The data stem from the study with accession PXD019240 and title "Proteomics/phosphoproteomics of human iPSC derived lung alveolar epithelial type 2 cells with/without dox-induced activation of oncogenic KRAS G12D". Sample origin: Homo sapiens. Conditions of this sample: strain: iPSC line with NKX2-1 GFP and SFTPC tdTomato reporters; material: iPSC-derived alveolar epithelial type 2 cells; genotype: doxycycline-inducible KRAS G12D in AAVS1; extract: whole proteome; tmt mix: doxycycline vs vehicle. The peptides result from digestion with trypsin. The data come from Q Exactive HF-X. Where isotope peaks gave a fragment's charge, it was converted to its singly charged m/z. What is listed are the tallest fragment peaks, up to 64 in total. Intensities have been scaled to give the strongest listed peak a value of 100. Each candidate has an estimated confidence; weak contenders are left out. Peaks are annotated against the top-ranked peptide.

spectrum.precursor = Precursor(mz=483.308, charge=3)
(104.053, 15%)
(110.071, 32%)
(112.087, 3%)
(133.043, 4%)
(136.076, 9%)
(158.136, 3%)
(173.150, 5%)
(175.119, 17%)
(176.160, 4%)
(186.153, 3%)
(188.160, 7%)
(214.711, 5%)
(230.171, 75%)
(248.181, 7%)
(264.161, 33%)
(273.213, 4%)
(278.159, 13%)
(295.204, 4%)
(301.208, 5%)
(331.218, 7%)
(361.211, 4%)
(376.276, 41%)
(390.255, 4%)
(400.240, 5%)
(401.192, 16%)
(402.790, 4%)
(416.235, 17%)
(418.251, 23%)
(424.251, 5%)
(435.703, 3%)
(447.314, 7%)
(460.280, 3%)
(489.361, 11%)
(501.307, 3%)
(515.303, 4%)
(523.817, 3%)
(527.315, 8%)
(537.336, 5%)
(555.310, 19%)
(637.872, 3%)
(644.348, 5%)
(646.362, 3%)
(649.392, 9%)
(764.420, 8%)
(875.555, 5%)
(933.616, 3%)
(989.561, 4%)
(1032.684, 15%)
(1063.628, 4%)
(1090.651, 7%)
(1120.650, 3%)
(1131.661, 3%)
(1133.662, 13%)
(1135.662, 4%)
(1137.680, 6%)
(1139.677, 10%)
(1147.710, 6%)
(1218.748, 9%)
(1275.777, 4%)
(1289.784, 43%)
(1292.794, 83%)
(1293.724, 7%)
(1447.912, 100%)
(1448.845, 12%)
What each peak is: 230.17 is tag ion, 273.21 is a1, 301.21 is b1, 376.28 is y1, 402.79 is y3^2, 416.24 is b2, 447.31 is y2, 501.31 is b5^2, 515.30 is b3, 644.35 is b4, 933.62 is y4, 1032.68 is y5, 1147.71 is y6, 1447.91 is prec
Best match: [TMT6plex]-ADVEK[TMT6plex]AK[TMT6plex]
Confidence: fairly high, 90%
Mods: a TMT 6/10/11-plex tag on the N-terminus, a TMT 6/10/11-plex tag on K5 and a TMT 6/10/11-plex tag on K7; Chemical formula: C56[13C]12H117N12[15N]3O18; Monoisotopic mass: 1446.9015 Da; Intensity explained: 36%; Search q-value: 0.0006